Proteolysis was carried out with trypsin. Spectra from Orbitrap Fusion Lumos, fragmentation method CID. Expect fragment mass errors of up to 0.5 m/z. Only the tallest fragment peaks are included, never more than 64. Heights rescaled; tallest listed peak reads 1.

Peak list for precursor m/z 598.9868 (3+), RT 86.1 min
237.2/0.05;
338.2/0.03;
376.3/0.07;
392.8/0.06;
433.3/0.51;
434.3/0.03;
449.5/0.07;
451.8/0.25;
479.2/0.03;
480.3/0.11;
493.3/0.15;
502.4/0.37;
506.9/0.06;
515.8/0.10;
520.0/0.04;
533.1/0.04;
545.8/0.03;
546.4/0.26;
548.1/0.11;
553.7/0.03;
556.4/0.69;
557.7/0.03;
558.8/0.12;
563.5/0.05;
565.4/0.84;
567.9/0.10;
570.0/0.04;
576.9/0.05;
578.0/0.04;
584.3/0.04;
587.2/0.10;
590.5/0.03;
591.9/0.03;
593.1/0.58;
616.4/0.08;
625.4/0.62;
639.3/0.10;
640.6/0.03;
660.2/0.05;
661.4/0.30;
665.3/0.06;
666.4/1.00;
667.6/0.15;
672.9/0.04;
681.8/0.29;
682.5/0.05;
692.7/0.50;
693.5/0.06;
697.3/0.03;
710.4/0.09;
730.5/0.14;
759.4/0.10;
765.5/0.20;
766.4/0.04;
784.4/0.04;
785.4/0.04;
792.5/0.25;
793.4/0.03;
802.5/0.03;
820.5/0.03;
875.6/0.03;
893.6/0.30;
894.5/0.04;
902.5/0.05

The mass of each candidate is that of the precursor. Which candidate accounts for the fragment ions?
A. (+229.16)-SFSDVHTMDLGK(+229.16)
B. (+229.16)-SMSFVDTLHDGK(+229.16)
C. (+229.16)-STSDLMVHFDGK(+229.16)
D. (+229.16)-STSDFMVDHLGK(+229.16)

Pick A, (+229.16)-SFSDVHTMDLGK(+229.16). Ion types: b and y; matched: 17 for A, 7 for B, 5 for C and 7 for D.

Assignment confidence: 0.99
Peak assignments: y(1)+ at 376.3; y(2)+ at 433.3; y(3)+ at 546.4; y(4)+ at 661.4; y(5)+ at 792.5; y(6)+ at 893.6; y(7)++ at 515.8; y(8)++ at 565.4; b(5)+ at 765.5; b(6)+ at 902.5; b(6)++ at 451.8; b(7)++ at 502.4; b(8)++ at 567.9; b(9)++ at 625.4; b(10)++ at 681.8; b(11)++ at 710.4; y(6)-H2O+ at 875.6; y(8)-H2O++ at 556.4; b(7)-H2O++ at 493.3; b(8)-H2O++ at 558.8; b(4)+ or y(10)++ at 666.4; p-H2O+++ at 593.1; y(2)+ M+1 at 434.3; b(5)+ M+1 at 766.4; y(5)+ M+1 at 793.4; y(6)+ M+1 at 894.5